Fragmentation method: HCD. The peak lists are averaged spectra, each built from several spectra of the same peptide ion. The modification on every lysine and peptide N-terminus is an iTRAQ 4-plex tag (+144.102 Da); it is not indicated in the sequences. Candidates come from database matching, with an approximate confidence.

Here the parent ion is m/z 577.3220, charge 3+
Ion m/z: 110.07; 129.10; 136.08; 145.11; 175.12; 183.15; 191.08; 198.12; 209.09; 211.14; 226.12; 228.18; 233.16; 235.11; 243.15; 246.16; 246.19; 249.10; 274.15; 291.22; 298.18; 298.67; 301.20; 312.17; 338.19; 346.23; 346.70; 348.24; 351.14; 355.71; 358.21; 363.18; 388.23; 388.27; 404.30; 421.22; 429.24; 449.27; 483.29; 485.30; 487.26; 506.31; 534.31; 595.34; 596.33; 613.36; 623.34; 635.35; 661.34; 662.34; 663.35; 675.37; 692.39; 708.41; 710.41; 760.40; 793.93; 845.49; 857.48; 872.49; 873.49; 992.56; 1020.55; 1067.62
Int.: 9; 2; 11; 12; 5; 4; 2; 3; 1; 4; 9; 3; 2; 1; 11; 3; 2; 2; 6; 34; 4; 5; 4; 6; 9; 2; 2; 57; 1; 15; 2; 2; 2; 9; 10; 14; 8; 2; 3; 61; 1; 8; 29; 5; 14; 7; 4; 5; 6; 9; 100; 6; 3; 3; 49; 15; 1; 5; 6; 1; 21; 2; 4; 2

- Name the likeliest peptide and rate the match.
  1) EFLEPLFPQHGK - very high, 99%

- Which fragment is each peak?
  m/z 110.07: immonium H
m/z 145.11: intact tag
m/z 183.15: int(PL-CO)
m/z 198.12: int(PQ-CO)
m/z 211.14: int(PL)
m/z 226.12: int(PQ)
m/z 243.15: y3^2
m/z 246.16: a1
m/z 274.15: b1
m/z 291.22: y1
m/z 298.67: y4-NH3^2
m/z 348.24: y2
m/z 355.71: y5^2
m/z 358.21: int(PLF)
m/z 363.18: int(PQH)
m/z 421.22: b2
m/z 429.24: y6^2
m/z 485.30: y3
m/z 487.26: int(FLEP)
m/z 506.31: a3
m/z 534.31: b3
m/z 595.34: y4-H2O
m/z 596.33: y4-NH3
m/z 613.36: y4
m/z 635.35: a4
m/z 663.35: b4
m/z 710.41: y5
m/z 760.40: b5
m/z 845.49: a6
m/z 857.48: y6
m/z 873.49: b6
m/z 992.56: a7
m/z 1020.55: b7
m/z 1067.62: y8

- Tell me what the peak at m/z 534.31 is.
  Ion: b3. m/z: 534.31. Corresponds to the first 3 residues (EFL), charge 1+.

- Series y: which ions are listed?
  y1, y2, y3, y4, y5, y6 and y8.

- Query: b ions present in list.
  b1, b2, b3, b4, b5, b6 and b7.